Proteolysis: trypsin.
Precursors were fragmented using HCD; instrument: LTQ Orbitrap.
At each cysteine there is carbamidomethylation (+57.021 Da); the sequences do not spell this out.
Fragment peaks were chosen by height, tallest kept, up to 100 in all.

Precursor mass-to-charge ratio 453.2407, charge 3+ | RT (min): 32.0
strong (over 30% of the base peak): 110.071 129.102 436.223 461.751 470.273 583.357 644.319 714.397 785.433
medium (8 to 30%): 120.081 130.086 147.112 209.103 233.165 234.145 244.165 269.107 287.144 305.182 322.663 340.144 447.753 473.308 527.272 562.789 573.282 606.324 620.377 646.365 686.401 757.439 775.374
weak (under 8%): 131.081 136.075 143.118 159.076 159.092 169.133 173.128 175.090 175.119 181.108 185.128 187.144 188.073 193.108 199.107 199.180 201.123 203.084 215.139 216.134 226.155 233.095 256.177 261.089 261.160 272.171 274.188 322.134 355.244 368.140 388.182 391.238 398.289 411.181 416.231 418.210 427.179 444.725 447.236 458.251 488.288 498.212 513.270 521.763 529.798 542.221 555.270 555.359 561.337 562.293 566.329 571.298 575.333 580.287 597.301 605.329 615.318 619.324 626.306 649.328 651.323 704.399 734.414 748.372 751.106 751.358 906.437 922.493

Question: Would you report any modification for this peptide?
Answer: None.

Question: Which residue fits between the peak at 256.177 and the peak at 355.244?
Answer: Taking the difference yields 99.067, in agreement with valine (V), residue mass 99.068.

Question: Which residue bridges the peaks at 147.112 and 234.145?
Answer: The spacing comes out at 87.033. That corresponds to serine (S), residue mass 87.032.

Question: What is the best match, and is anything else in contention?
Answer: RVVDLMAHMASK (0.99)

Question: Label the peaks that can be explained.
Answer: H immonium 110.071; b2-17(2+) 120.081; y1-18 129.102; y1-17 130.086; int AS-28 131.081; y1 147.112; int AS 159.076; int MA-28 175.090; int AH-28 181.108; int MA 203.084; int AH 209.103; y2-18 216.134; y2 234.145; b2 256.177; int HM 269.107; y5(2+) 287.144; y3 305.182; y6(2+) 322.663; int MAH 340.144; b3 355.244; y7(2+) 388.182; int AHMA 411.181; y4-18 418.210; int HMAS 427.179; y4 436.223; y8(2+) 444.725; precursor-18(3+) 447.236; b8(2+) 461.751; b4 470.273; b9(2+) 527.272; y5-18 555.270; a5 555.359; b10(2+) 562.789; b5-17 566.329; y5 573.282; b5 583.357; b11-18(2+) 597.301; y6-18 626.306; y6 644.319; a6 686.401; b6 714.397; a7 757.439; b7 785.433; b8 922.493

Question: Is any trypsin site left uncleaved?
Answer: 1, located after R1.

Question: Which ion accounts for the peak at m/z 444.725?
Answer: m/z 444.725 is y8(2+): the last 8 residues (LMAHMASK), charge 2+.

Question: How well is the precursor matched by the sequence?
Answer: Against the calculated m/z of 453.2408, the error is -0.3 ppm.